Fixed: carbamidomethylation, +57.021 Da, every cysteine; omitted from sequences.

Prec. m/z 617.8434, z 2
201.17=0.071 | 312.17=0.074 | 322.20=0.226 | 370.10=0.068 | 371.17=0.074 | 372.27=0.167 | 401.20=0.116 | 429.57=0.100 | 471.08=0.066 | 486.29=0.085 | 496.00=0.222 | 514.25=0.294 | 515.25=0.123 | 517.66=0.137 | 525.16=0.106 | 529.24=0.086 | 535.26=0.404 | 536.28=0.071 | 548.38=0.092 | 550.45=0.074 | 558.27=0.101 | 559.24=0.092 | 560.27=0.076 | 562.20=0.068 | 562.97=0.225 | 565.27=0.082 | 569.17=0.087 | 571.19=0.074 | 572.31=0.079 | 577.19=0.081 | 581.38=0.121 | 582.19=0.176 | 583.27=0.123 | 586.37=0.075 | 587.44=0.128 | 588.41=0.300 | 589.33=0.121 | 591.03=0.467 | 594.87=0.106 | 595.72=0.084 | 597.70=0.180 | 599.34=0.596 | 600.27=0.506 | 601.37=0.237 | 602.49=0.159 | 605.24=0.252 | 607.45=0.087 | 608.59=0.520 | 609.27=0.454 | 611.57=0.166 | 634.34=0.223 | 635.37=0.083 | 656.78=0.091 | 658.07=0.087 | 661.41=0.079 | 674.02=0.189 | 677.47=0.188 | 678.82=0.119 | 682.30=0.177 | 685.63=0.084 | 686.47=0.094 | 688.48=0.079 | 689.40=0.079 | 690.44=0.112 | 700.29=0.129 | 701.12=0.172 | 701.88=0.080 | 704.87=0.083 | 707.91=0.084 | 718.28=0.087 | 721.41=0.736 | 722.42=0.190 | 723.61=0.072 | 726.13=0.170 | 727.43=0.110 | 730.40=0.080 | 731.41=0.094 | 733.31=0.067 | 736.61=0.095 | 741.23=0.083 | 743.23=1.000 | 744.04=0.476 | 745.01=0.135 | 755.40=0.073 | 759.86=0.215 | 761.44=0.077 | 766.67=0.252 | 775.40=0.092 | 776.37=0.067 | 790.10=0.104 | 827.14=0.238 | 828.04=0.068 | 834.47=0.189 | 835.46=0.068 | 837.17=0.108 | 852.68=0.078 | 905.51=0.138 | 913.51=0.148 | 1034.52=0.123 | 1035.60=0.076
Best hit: VTEALSVNVFR
Confidence in the match: confident, 99%
Molecular formula: C55H91N15O17
Calculated mass: 1233.6717 Da
Matched intensity: 25%
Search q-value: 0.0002
Taxon: Equus caballus
What each peak is:
ion	m/z
y(2)	322.20
y(4)	535.26
y(5)	634.34
y(6)	721.41
y(7)	834.47
y(8)	905.51
y(9)	1034.52
b(2)	201.17
b(4)	401.20
b(5)	514.25
b(7)	700.29
b(9)	913.51
b(3)-H2O	312.17
parent-H2O++	608.59
b(5) M+1	515.25
y(4) M+1	536.28
y(5) M+1	635.37
y(6) M+1	722.42
y(7) M+1	835.46
y(9) M+1	1035.60

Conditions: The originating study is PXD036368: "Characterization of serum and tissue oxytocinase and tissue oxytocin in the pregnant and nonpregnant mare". The biological source of the sample is Equus caballus. Tissue homogenized in RIPA buffer, SDS-PAGE, gel bands excised, in-gel trypsin digestion; nanoLC on PepMap C18 with a 60 min gradient, Orbitrap Fusion positive mode, DDA with CID ion-trap MS/MS. For digestion, trypsin was used. For these measurements the instrument was Orbitrap Fusion. The fragment scans are low resolution (about ±0.5 m/z).